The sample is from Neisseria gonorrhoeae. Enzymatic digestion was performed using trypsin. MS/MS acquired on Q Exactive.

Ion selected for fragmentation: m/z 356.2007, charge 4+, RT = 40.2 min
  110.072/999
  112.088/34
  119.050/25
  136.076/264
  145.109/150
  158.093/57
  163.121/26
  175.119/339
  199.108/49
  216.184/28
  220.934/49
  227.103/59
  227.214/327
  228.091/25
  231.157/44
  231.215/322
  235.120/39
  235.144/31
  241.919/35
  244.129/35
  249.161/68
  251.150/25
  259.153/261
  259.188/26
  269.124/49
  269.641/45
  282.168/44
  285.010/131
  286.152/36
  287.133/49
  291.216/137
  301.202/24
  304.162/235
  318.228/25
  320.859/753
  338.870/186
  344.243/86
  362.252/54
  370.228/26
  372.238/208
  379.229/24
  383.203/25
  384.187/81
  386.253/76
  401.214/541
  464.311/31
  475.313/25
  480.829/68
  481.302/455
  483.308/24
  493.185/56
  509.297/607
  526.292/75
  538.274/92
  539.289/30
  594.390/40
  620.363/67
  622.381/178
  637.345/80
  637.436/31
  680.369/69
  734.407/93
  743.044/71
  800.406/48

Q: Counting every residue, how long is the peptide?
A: It has 10 residues.

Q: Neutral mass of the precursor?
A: By the relation M = (m/z − 1.00728) × 4, M is 1420.774 Da.

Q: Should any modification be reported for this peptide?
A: Yes, modified as follows: an iTRAQ 4-plex tag on the N-terminus.

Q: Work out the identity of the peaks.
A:
y1 +R	175.119
y2 +E	304.162
y3 +P	401.214
y4 +H	538.274
y4 2+	269.641
y5 +V	637.345
y6 +Y	800.406
b1 +[+144.1021]-N	259.153
b2 +L	372.238
b3 +H	509.297
b4 +L	622.381
y1-NH3	158.093
y2-H2O	286.152
y2-NH3	287.133
y3-H2O	383.203
y3-NH3	384.187
a1	231.157
a2	344.243
a3	481.302
internal PE-CO	199.108
internal PE	227.103
internal HP	235.120
internal LH	251.150
H immonium	110.072
R-NH3 immonium	112.088
Y immonium	136.076
intact tag	145.109

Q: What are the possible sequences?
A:
* [+144.1021]-NLHLYVHPER (prob. 99%)

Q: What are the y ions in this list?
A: y1, y2, y3, y4, y5 and y6.